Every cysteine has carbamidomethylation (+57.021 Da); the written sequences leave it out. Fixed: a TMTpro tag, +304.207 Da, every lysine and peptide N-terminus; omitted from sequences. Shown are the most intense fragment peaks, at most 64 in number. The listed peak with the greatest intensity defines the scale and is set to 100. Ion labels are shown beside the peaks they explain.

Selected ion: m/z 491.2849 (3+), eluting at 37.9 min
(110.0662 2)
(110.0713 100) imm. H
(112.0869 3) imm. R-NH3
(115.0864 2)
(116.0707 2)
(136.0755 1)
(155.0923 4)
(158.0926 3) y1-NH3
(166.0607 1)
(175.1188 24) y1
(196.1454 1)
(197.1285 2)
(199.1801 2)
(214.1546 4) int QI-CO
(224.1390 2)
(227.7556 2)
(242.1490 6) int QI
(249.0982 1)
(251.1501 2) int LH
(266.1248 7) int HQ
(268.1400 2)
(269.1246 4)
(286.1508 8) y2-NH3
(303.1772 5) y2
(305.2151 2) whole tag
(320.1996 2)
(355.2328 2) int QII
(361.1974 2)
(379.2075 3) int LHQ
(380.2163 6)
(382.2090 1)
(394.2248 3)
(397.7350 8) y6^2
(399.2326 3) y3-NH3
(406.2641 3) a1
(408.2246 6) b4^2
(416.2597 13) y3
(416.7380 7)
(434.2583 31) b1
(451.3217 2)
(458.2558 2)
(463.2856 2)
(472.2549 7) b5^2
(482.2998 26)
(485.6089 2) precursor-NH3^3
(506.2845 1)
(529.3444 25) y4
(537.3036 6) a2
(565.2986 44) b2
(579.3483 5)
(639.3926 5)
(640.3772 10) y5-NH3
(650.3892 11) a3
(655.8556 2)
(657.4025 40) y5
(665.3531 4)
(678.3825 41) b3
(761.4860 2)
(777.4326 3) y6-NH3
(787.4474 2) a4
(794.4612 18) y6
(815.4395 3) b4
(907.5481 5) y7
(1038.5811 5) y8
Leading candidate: EMLHQIIQR (99%)
Modifications: only the fixed ones
Theoretical neutral mass: 1470.8302 Da
Cleavages seen: 8 of 8
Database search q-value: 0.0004
Order not shown by the fragments: none

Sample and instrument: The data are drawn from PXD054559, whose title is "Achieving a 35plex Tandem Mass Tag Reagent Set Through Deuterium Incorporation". The sample derives from Homo sapiens. Proteins were subjected to digestion with trypsin. Acquired with HCD fragmentation.